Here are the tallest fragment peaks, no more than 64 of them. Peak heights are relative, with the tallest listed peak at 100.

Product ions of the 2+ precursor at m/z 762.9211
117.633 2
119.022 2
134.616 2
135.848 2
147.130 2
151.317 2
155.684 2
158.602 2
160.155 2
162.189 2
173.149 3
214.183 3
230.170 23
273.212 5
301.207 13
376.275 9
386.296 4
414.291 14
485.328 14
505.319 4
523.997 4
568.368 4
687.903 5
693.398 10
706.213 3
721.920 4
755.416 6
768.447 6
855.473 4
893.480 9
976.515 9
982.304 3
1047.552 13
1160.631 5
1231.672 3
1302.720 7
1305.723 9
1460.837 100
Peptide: [+229.1629]-ALAM[+15.9949]AESTEK[+229.1629]
Confidence: 0.99
Modified residues: a TMT 6/10/11-plex tag on the N-terminus, oxidation on M4 and a TMT 6/10/11-plex tag on K10; Chemical formula: C59[13C]8H115N13[15N]2O22S; Theoretical neutral mass: 1523.8271 Da; Error: +0.4 ppm; Explained intensity: 46%; Source protein: E3 ubiquitin-protein ligase HUWE1 (HUWE1, A0A8C0MQP2); Protein positions: 2246-2255; Protein's organism: Canis lupus; Residues whose order the peaks leave open: A5-E6, S7-T8
Ion assignments:
intact tag: 230.170
a1+: 273.212
b1+: 301.207
y1+: 376.275
a2+: 386.296
b2+: 414.291
b3+: 485.328
y2+: 505.319
b4-CH4SO+: 568.368
y4+: 693.398
b6-CH4SO+: 768.447
b7-CH4SO+: 855.473
y6+: 893.480
y7-CH4SO+: 976.515
y8-CH4SO+: 1047.552
y9-CH4SO+: 1160.631

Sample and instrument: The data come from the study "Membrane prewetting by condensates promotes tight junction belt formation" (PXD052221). Taxonomy: Canis lupus familiaris. Conditions of this sample: strain: MDCK-II. The protein sample was treated with trypsin for digestion. Acquisition was done on Orbitrap Fusion Lumos.